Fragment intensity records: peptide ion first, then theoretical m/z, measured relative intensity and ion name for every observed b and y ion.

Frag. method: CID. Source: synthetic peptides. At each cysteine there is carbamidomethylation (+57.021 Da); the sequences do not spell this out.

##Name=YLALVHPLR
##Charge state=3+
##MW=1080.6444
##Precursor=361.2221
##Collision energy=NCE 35
# mz,I,annotation
805.504,1,y_7
794.456,1,b_7
734.467,1,y_6
697.403,1,b_6
621.383,7,y_5
560.344,1,b_5
522.315,18,y_4
459.798,76,y_8(2+)
454.274,1,b_8(2+)
397.732,1,b_7(2+)
385.256,25,y_3
349.205,13,b_6(2+)
348.192,6,b_3
311.195,31,y_5(2+)
288.203,1,y_2
277.155,100,b_2
261.661,18,y_4(2+)
193.132,4,y_3(2+)
175.119,2,y_1

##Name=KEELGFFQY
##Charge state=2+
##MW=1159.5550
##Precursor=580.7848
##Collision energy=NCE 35
# mz,I,annotation
1032.467,1,y_8
979.488,100,b_8
903.425,4,y_7
851.430,48,b_7
774.382,15,y_6
704.361,94,b_6
661.298,20,y_5
604.277,6,y_4
557.293,17,b_5
500.271,31,b_4
490.248,42,b_8(2+)
457.208,52,y_3
426.219,9,b_7(2+)
387.187,11,b_3
310.140,15,y_2
279.150,1,b_5(2+)
258.145,2,b_2
182.081,18,y_1

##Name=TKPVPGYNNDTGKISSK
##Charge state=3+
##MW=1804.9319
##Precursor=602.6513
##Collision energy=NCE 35
# mz,I,annotation
1380.675,1,y_13
1283.623,1,y_12
1226.601,1,y_11
1187.569,1,b_11
1086.521,1,b_10
1063.538,1,y_10
971.495,1,b_9
949.495,1,y_9
857.452,1,b_8
835.452,1,y_8
830.420,1,b_16(2+)
788.902,100,y_15(2+)
786.904,1,b_15(2+)
743.409,1,b_7
743.388,1,b_14(2+)
740.376,1,y_14(2+)
720.425,1,y_7
690.841,28,y_13(2+)
642.315,1,y_12(2+)
619.377,1,y_6
594.288,1,b_11(2+)
580.345,1,b_6
562.356,1,y_5
543.764,1,b_10(2+)
532.273,1,y_10(2+)
523.324,1,b_5
486.251,1,b_9(2+)
475.251,1,y_9(2+)
434.261,1,y_4
429.229,1,b_8(2+)
426.271,1,b_4
418.230,1,y_8(2+)
372.208,1,b_7(2+)
360.716,1,y_7(2+)
327.203,1,b_3
321.177,1,y_3
310.192,1,y_6(2+)
290.676,1,b_6(2+)
262.166,1,b_5(2+)
234.145,1,y_2
230.150,4,b_2

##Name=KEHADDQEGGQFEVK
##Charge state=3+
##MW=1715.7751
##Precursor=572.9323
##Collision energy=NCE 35
# mz,I,annotation
1471.608,1,b_13
1342.566,1,b_12
1322.586,1,y_12
1251.549,1,y_11
1195.497,1,b_11
1136.522,1,y_10
1067.439,1,b_10
1021.495,2,y_9
1010.417,1,b_9
953.396,4,b_8
893.436,25,y_8
824.353,11,b_7
794.847,4,y_14(2+)
785.842,31,b_14(2+)
764.394,100,y_7
736.308,29,b_13(2+)
730.326,6,y_13(2+)
707.372,22,y_6
696.295,28,b_6
671.787,9,b_12(2+)
661.797,4,y_12(2+)
650.351,7,y_5
626.278,2,y_11(2+)
598.252,8,b_11(2+)
581.268,8,b_5
534.223,7,b_10(2+)
522.292,17,y_4
466.241,6,b_4
447.222,1,y_8(2+)
395.204,13,b_3
382.701,4,y_7(2+)
375.224,5,y_3
354.190,2,y_6(2+)
348.651,25,b_6(2+)
325.679,2,y_5(2+)
291.138,2,b_5(2+)
261.650,1,y_4(2+)
258.145,3,b_2
246.181,15,y_2
233.624,1,b_4(2+)
198.106,1,b_3(2+)

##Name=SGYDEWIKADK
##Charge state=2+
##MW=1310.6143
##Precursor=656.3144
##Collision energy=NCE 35
# mz,I,annotation
1224.589,1,y_10
1167.568,11,y_9
1165.516,82,b_10
1050.489,36,b_9
1004.505,82,y_8
979.452,7,b_8
889.478,100,y_7
851.357,53,b_7
760.435,93,y_6
738.273,34,b_6
612.798,43,y_10(2+)
584.288,98,y_9(2+)
583.262,9,b_10(2+)
574.356,64,y_5
552.194,19,b_5
502.756,27,y_8(2+)
490.230,1,b_8(2+)
461.272,78,y_4
445.243,6,y_7(2+)
423.151,37,b_4
380.721,3,y_6(2+)
333.177,59,y_3
308.124,16,b_3
262.140,24,y_2

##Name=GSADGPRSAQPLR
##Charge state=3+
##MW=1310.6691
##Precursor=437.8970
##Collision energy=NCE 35
# mz,I,annotation
927.428,1,b_10
924.537,1,y_8
827.485,1,y_7
799.369,1,b_9
728.332,1,b_8
671.383,1,y_6
641.300,1,b_7
627.831,1,y_12(2+)
584.352,100,y_5
584.315,100,y_11(2+)
569.286,1,b_12(2+)
548.797,46,y_10(2+)
513.314,10,y_4
512.744,1,b_11(2+)
491.283,37,y_9(2+)
485.199,1,b_6
464.218,14,b_10(2+)
462.772,27,y_8(2+)
414.246,1,y_7(2+)
400.188,10,b_9(2+)
388.146,4,b_5
385.256,24,y_3
364.670,1,b_8(2+)
336.195,1,y_6(2+)
331.125,9,b_4
321.154,1,b_7(2+)
288.203,1,y_2
257.161,1,y_4(2+)
216.098,2,b_3
193.132,2,y_3(2+)
175.119,1,y_1
145.061,6,b_2
144.605,1,y_2(2+)

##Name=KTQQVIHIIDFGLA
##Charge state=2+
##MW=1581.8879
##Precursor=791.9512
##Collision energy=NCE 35
# mz,I,annotation
1454.800,1,y_13
1380.763,1,b_12
1353.753,1,y_12
1323.742,1,b_11
1225.694,1,y_11
1176.674,12,b_10
1097.635,1,y_10
1061.647,18,b_9
998.567,5,y_9
948.562,13,b_8
885.483,13,y_8
835.478,7,b_7
747.427,100,b_13(2+)
727.904,1,y_13(2+)
698.420,13,b_6
690.885,53,b_12(2+)
677.380,1,y_12(2+)
662.375,25,b_11(2+)
635.340,4,y_6
613.351,1,y_11(2+)
588.840,15,b_10(2+)
585.336,4,b_5
549.321,1,y_10(2+)
531.327,3,b_9(2+)
522.256,2,y_5
486.267,1,b_4
474.785,4,b_8(2+)
443.245,1,y_8(2+)
418.243,2,b_7(2+)
407.229,3,y_4
358.208,1,b_3
260.160,1,y_3
230.150,1,b_2

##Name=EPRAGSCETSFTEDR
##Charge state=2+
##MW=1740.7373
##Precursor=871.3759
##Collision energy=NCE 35
# mz,I,annotation
1612.702,1,y_14
1567.633,3,b_14
1515.649,1,y_13
1452.606,1,b_13
1359.548,1,y_12
1323.563,2,b_12
1288.511,1,y_11
1231.490,1,y_10
1222.516,1,b_11
1144.458,1,y_9
1075.447,1,b_10
988.415,1,b_9
984.427,1,y_8
887.368,1,b_8
855.384,2,y_7
806.855,100,y_14(2+)
758.328,3,y_13(2+)
758.325,3,b_7
754.337,1,y_6
726.807,1,b_13(2+)
680.278,1,y_12(2+)
667.305,1,y_5
662.285,1,b_12(2+)
616.248,1,y_10(2+)
598.294,1,b_6
572.732,1,y_9(2+)
538.227,1,b_10(2+)
520.236,1,y_4
511.262,1,b_5
454.241,1,b_4
444.187,1,b_8(2+)
428.196,1,y_7(2+)
419.188,1,y_3
383.204,1,b_3
290.146,2,y_2

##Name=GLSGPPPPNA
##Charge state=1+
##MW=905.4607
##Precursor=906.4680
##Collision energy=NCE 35
# mz,I,annotation
849.446,1,y_9
817.420,23,b_9
736.362,13,y_8
703.377,2,b_8
649.330,24,y_7
606.325,6,b_7
592.309,100,y_6
509.272,2,b_6
495.256,50,y_5
412.219,1,b_5
398.203,27,y_4
315.166,1,b_4
301.151,3,y_3
258.145,1,b_3

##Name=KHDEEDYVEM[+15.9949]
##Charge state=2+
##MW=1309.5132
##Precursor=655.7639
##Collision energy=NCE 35
# mz,I,annotation
1182.426,2,y_9
1145.475,63,b_9
1045.367,4,y_8
1016.432,100,b_8
930.340,3,y_7
917.364,31,b_7
801.297,3,y_6
754.300,22,b_6
672.255,3,y_5
639.273,17,b_5
591.716,4,y_9(2+)
573.241,26,b_9(2+)
557.228,12,y_4
510.231,5,b_4
508.720,6,b_8(2+)
459.185,9,b_7(2+)
394.164,9,y_3
381.188,3,b_3
320.140,1,b_5(2+)
295.096,19,y_2
266.161,3,b_2

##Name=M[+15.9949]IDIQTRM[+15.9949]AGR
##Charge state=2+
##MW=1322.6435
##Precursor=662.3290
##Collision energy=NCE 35
# mz,I,annotation
1176.615,2,y_10
1149.539,4,b_10
1092.518,1,b_9
1063.531,2,y_9
1021.481,2,b_8
948.504,1,y_8
874.445,3,b_7
835.420,1,y_7
718.344,1,b_6
707.362,1,y_6
617.296,48,b_5
606.314,1,y_5
588.811,5,y_10(2+)
575.273,1,b_10(2+)
546.762,2,b_9(2+)
532.269,4,y_9(2+)
511.244,1,b_8(2+)
489.238,3,b_4
474.756,100,y_8(2+)
450.213,3,y_4
437.726,1,b_7(2+)
418.214,2,y_7(2+)
376.154,4,b_3
354.185,1,y_6(2+)
303.661,2,y_5(2+)
303.178,2,y_3
261.127,2,b_2
232.140,1,y_2

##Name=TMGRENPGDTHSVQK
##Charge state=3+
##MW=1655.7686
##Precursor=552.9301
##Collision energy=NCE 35
# mz,I,annotation
1367.666,1,y_12
1211.565,1,y_11
1196.511,1,b_11
1082.522,1,y_10
1059.452,6,b_10
968.480,4,y_9
958.405,27,b_9
871.427,8,y_8
843.378,4,b_8
814.405,16,y_7
786.356,1,b_7
778.368,16,y_14(2+)
755.839,72,b_14(2+)
712.847,100,y_13(2+)
699.378,18,y_6
691.810,14,b_13(2+)
689.304,40,b_6
684.337,2,y_12(2+)
642.275,14,b_12(2+)
598.759,25,b_11(2+)
598.331,25,y_5
575.261,7,b_5
541.765,29,y_10(2+)
530.230,9,b_10(2+)
484.743,28,y_9(2+)
479.706,10,b_9(2+)
461.272,26,y_4
446.218,2,b_4
436.217,1,y_8(2+)
422.193,7,b_8(2+)
407.706,4,y_7(2+)
393.682,2,b_7(2+)
374.240,4,y_3
350.193,33,y_6(2+)
345.155,2,b_6(2+)
299.669,9,y_5(2+)
290.117,1,b_3
288.134,1,b_5(2+)
275.171,4,y_2
233.095,7,b_2
231.140,1,y_4(2+)

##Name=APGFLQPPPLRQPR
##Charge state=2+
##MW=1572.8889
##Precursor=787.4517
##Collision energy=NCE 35
# mz,I,annotation
1502.859,1,y_13
1405.806,1,y_12
1399.784,6,b_13
1348.785,1,y_11
1302.732,14,b_12
1201.716,3,y_10
1174.673,12,b_11
1088.632,7,y_9
1018.572,2,b_10
960.574,80,y_8
905.488,1,b_9
863.521,11,y_7
808.435,1,b_8
766.468,17,y_6
751.933,13,y_13(2+)
711.382,3,b_7
703.407,100,y_12(2+)
700.396,4,b_13(2+)
674.896,17,y_11(2+)
669.415,1,y_5
651.870,4,b_12(2+)
614.330,40,b_6
601.362,7,y_10(2+)
556.331,3,y_4
544.820,7,y_9(2+)
486.271,16,b_5
480.791,28,y_8(2+)
432.264,5,y_7(2+)
400.230,8,y_3
373.187,11,b_4
272.172,8,y_2
226.119,1,b_3